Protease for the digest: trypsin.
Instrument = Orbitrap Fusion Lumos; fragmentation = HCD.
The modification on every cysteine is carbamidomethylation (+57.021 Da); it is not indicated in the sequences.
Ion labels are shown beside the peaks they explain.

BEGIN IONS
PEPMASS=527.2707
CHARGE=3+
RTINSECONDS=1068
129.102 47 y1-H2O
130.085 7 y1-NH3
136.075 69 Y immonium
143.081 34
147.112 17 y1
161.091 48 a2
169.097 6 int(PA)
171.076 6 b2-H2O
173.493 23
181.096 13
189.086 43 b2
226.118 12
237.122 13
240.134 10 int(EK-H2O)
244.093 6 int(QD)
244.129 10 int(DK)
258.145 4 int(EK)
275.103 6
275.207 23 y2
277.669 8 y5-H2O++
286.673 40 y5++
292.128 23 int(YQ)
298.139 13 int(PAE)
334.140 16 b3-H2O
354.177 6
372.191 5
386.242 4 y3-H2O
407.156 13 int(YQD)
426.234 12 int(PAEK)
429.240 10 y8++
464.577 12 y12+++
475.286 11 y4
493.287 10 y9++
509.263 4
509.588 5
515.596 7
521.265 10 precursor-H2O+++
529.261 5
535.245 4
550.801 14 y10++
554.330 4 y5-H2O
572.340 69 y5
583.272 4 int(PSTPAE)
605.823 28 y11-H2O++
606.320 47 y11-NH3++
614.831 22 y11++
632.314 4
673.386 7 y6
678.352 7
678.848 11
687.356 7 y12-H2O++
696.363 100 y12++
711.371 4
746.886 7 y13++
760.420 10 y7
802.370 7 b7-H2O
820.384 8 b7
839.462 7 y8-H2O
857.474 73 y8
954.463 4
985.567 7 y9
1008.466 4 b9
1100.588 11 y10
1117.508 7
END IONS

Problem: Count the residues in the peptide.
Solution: Number of residues: 14.

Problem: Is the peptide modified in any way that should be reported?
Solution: No reportable modification.

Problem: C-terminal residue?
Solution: Lysine, K.

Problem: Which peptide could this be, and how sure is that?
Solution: STYQDKPSTPAEKK
Estimated confidence: very high